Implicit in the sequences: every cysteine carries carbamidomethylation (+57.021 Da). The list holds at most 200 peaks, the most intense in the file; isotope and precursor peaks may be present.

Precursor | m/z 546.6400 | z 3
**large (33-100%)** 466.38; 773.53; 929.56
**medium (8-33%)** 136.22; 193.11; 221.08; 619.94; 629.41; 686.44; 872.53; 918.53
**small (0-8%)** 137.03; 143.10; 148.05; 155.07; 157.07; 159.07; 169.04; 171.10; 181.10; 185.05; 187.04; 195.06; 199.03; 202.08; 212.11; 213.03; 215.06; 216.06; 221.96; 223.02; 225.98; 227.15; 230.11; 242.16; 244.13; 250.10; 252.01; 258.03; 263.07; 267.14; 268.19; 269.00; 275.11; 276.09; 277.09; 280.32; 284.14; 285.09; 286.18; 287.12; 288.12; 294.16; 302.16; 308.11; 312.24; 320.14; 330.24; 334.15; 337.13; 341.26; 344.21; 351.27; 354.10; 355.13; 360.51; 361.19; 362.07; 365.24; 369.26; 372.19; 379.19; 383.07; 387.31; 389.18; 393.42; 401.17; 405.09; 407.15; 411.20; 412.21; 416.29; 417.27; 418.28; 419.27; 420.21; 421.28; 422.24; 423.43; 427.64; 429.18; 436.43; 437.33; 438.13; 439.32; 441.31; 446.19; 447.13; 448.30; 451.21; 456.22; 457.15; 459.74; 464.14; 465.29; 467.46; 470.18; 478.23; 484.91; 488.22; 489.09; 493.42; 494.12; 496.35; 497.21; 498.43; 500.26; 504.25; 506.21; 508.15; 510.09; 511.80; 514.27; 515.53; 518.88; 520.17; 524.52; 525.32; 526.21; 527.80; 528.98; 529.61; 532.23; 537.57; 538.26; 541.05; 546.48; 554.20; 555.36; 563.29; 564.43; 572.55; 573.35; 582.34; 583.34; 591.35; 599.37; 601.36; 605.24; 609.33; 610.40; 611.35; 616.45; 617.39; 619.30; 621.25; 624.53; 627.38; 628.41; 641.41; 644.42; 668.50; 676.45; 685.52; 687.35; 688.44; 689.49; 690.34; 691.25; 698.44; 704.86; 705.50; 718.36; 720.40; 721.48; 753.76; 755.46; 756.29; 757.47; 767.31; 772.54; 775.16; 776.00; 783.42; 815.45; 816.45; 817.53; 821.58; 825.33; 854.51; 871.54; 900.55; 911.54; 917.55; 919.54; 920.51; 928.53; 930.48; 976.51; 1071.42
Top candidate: DNGLLAK[Label:13C(6)15N(2)]PTHGDIIR[Label:13C(6)15N(4)]
Confidence: tentative, 60%
Neutral mass: 1636.898 Da
Annotated peaks:
185.05 → y1
230.11 → b2
287.12 → b3
527.80 → y9 2+
563.29 → y10 2+
583.34 → y5
619.94 → y11 2+
918.53 → y8 or b9

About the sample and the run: Organism(s): Homo sapiens. Sample conditions: strain: HEK293 Flp-In T-REx; material: whole cell lysate; medium: SILAC DMEM high glucose with 10% dialyzed FBS; time: 72 h after siRNA transfection; silac mix: TRABD siRNA versus non-targeting siRNA. The digest was prepared with trypsin. The instrument in this experiment was Orbitrap Ascend; ions were fragmented by HCD. Expect fragment mass errors of up to 0.5 m/z.